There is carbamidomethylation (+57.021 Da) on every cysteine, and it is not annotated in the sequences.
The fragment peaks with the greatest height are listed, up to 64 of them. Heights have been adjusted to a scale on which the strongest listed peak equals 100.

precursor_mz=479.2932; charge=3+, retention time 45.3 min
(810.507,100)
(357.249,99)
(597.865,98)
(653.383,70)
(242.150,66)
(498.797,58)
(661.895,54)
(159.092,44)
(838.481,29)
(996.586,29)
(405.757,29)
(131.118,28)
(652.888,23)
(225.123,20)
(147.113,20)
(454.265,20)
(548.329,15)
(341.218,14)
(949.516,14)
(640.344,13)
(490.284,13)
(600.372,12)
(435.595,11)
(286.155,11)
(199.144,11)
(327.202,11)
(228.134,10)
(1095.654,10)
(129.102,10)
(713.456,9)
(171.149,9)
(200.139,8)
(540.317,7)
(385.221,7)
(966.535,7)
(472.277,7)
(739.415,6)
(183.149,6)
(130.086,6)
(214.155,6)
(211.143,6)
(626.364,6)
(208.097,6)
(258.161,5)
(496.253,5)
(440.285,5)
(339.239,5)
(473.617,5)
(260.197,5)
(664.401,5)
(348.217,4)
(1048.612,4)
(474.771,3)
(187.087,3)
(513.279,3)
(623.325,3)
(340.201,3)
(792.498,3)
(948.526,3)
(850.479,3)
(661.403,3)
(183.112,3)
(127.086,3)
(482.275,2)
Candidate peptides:
  IQVVWPIKDPLK: 99%
PTMs: none
Formula: C70H114N16O16
Calculated monoisotopic mass: 1434.8599 Da
Backbone bonds with an ion: 11 of 11
Measured neutral mass: 1434.858 Da
Residues the ladder does not order: none
Ion assignments: 147.113 y1 | 260.197 y2 | 357.249 y3 | 472.277 y4 | 600.372 y5 | 713.456 y6 | 810.507 y7 | 405.757 y7(2+) | 996.586 y8 | 498.797 y8(2+) | 1095.654 y9 | 548.329 y9(2+) | 597.865 y10(2+) | 661.895 y11(2+) | 242.150 b2 | 341.218 b3 | 440.285 b4 | 626.364 b5 | 540.317 b9(2+) | 129.102 y1-18 | 130.086 y1-17 | 339.239 y3-18 | 454.265 y4-18 | 792.498 y7-18 | 490.284 y8-17(2+) | 652.888 y11-18(2+) | 653.383 y11-17(2+) | 225.123 b2-17 | 214.155 a2 | 473.617 prec-17(3+) | 171.149 internal-VV-28 | 183.149 internal-PI-28 | 199.144 internal-VV | 200.139 internal-QV-28 | 211.143 internal-PI | 228.134 internal-QV | 258.161 internal-VW-28 | 286.155 internal-VW | 327.202 internal-QVV | 385.221 internal-VVW | 482.275 internal-VVWP | 513.279 internal-QVVW | 664.401 internal-PIKDPL | 159.092 imm. W

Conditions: How were the ions fragmented? By HCD. Origin: chemical peptide synthesis.